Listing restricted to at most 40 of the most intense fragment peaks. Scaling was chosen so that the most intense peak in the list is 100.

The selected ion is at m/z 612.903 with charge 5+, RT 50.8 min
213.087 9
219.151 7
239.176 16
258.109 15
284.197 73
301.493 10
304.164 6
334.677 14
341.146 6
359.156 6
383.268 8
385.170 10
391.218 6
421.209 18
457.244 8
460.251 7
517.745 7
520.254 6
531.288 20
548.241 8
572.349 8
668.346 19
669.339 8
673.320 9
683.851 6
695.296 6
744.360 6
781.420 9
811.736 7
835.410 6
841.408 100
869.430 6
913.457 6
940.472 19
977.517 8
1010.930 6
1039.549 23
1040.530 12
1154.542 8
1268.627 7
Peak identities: y4 460.251; y5 531.288; y6 668.346; y6^2 334.677; y7 781.420; y7^2 391.218; y8^3 304.164; y9^2 520.254; y10 1154.542; y12^2 683.851; y23^3 811.736; y24^3 835.410; b3 258.109; b4 359.156; b4-H2O 341.146
Peptide call: DAATPTASGGRPGDHVGFVLDEELHAAVDR [high, 90%]
Modifications: none; Bonds covered: 12 of 29; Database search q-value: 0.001; Precursor neutral mass: 3059.479 Da; Residues whose order the peaks leave open: D1-A3, P5-T6, S8-F18, V19-L20, A27-R30

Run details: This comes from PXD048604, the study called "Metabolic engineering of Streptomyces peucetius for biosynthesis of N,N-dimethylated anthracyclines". Derived from Streptomyces peucetius subsp. caesius. Biomass lysed in SDS buffer, chloroform-methanol precipitation, RapiGest, DTT/iodoacetamide, trypsin digestion, StageTip C18 desalting; nanoLC (HSS T3 C18) on Q Exactive HF, positive DDA, MaxQuant LFQ. Peptides were produced with trypsin as the protease. The spectra come from Q Exactive HF, and fragmentation was by HCD.